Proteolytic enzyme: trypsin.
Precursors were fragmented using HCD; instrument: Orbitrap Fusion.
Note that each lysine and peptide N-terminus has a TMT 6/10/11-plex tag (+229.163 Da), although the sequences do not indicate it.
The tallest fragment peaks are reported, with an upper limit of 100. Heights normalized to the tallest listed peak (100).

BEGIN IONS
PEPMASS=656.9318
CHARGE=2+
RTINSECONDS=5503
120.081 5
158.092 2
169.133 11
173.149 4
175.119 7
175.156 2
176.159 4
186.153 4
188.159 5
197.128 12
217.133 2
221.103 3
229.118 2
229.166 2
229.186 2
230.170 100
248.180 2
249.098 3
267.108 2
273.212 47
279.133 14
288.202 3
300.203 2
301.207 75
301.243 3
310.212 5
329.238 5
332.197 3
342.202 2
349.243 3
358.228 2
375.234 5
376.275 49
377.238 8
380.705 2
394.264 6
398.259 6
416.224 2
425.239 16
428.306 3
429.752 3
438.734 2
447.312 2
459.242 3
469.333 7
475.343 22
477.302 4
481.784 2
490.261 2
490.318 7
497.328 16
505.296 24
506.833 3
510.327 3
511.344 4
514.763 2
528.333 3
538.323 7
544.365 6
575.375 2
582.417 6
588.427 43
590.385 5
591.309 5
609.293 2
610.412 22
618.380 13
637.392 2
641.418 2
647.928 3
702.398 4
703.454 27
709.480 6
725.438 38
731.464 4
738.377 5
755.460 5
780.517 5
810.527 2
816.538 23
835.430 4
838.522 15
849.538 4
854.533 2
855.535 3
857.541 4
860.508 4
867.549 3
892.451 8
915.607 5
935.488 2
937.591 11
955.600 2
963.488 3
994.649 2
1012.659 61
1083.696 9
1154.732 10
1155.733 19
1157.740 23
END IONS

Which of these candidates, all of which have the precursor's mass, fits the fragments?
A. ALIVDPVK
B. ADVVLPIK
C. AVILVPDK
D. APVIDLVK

Candidate D: APVIDLVK. Looking at matched b and y ions, we get 7 for A, 5 for B, 5 for C and 15 for D.

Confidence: 99%
Fragment annotation: y(1) at 376.275 | y(2) at 475.343 | y(3) at 588.427 | y(4) at 703.454 | y(5) at 816.538 | y(6) at 915.607 | y(7) at 1012.659 | y(7)^2 at 506.833 | b(1) at 301.207 | b(2) at 398.259 | b(3) at 497.328 | b(4) at 610.412 | b(5) at 725.438 | b(6) at 838.522 | b(7) at 937.591 | y(7)-18 at 994.649 | a(1) at 273.212 | a(3) at 469.333 | a(4) at 582.417 | a(6) at 810.527 | parent-18^2 at 647.928 | internal PV-28 at 169.133 | internal PV at 197.128 | internal ID at 229.118 | internal PVI at 310.212 | internal IDL at 342.202 | internal PVID at 425.239 | internal PVIDL at 538.323 | internal PVIDLV at 637.392 | whole tag at 230.170